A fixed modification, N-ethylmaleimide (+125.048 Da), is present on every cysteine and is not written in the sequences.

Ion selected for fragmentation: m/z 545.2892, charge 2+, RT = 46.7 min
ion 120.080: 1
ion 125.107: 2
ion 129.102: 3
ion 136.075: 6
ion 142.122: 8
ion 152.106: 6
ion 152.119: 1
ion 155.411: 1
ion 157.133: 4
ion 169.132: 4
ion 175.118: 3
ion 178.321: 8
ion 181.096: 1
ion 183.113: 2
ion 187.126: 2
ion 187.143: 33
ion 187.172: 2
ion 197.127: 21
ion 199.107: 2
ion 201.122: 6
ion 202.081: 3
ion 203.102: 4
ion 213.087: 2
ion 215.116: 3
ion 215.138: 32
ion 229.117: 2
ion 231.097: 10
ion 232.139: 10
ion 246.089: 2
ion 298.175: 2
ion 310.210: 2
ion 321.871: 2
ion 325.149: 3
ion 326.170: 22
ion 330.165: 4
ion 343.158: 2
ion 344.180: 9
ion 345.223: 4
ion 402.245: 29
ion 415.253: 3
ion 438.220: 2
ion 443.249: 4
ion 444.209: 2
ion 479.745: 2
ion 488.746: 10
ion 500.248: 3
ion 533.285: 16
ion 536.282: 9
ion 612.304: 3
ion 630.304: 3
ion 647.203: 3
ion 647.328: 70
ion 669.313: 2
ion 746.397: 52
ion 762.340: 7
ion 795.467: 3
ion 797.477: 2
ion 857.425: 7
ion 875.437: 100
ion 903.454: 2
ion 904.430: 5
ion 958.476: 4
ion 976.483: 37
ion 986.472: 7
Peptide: LTEVNMGLGR (confidence 99%)
Elemental formula: C45H80N14O15S | Neutral mass: 1088.564 Da | Order taken from the database: none
Ions assigned: 875.437 -> y8 | 647.328 -> y6 | 746.397 -> y7 | 976.483 -> y9 | 187.143 -> a2 | 215.138 -> b2 | 402.245 -> y4 | 326.170 -> b3-H2O | 197.127 -> b2-H2O | 533.285 -> y5 | 488.746 -> y9^2 | 232.139 -> y2 | 231.097 -> int TE | 536.282 -> precursor-H2O^2 | 344.180 -> b3 | 857.425 -> y8-H2O | 201.122 -> int EV-CO | 345.223 -> y3 | 203.102 -> int TE-CO | 958.476 -> y9-H2O | 330.165 -> int TEV | 443.249 -> b4 | 175.118 -> y1 | 630.304 -> y6-NH3 | 325.149 -> int EVN-H2O | 215.116 -> y2-NH3 | 415.253 -> a4 | 229.117 -> int EV | 213.087 -> int TE-H2O | 438.220 -> y8^2 | 479.745 -> y9-H2O^2 | 246.089 -> int NM | 343.158 -> int EVN | 444.209 -> int TEVN

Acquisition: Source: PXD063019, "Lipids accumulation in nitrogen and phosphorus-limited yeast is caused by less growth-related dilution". The study's record names Yarrowia lipolytica and Rhodotorula toruloides. Conditions of this sample: strain: IFO0880; material: cells; method: label-free data-dependent acquisition, Orbitrap Fusion Lumos. Digest: trypsin. The fragmentation method was HCD.